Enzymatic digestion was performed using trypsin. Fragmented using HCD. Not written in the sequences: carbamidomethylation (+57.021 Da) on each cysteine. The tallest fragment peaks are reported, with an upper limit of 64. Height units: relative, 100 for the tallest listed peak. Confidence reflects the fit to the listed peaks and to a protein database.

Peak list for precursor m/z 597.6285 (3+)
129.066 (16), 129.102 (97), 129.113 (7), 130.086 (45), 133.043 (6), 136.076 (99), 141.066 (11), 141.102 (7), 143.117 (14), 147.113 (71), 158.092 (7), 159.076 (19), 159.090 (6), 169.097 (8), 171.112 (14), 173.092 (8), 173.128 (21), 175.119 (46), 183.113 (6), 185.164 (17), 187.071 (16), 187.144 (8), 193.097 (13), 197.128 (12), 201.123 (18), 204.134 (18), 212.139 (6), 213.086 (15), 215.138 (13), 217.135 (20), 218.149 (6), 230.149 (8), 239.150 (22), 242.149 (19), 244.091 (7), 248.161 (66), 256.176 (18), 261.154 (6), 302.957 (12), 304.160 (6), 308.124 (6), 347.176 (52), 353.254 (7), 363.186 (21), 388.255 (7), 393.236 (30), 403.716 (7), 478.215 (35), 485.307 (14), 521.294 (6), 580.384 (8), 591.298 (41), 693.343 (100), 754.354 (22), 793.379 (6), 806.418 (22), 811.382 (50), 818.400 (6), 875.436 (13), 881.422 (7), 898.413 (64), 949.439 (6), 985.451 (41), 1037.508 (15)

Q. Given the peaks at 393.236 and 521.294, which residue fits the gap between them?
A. Between the peaks lies a gap of 128.058, matching glutamine (Q), for which the residue mass is 128.059.

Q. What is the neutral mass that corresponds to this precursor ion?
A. 1789.864 Da, the result of (m/z minus 1.00728) times 3.

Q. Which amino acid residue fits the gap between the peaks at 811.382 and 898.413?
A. The residue mass of serine (S) is 87.032, which matches the gap of 87.031.

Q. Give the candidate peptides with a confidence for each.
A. VRHQGDLSSGYLDDTK
Match probability: 0.99
Lower-ranked matches: nothing close

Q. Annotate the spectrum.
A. 147.11 = y1; 248.16 = y2; 363.19 = y3; 478.22 = y4; 591.30 = y5; 754.35 = y6; 811.38 = y7; 898.41 = y8; 985.45 = y9; 256.18 = b2; 393.24 = b3; 521.29 = b4; 261.15 = b4(2+); 693.34 = b6; 347.18 = b6(2+); 806.42 = b7; 403.72 = b7(2+); 1037.51 = b10; 129.10 = y1-H2O; 130.09 = y1-NH3; 230.15 = y2-H2O; 173.09 = y3-H2O(2+); 793.38 = y7-H2O; 239.15 = b2-NH3; 173.13 = int LS-CO; 183.11 = int LS-H2O; 201.12 = int LS; 308.12 = int SGY; 129.11 = immonium R; 136.08 = immonium Y

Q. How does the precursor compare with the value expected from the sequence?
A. m/z calculated: 597.6271. Resulting error: +2.3 ppm.

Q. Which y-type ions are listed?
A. y1, y2, y3, y4, y5, y6, y7, y8 and y9.

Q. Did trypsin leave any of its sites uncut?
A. Missed after R2; count 1.

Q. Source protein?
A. TRAF-type zinc finger domain-containing protein 1 (TRAFD1, O14545), residues 423 to 438.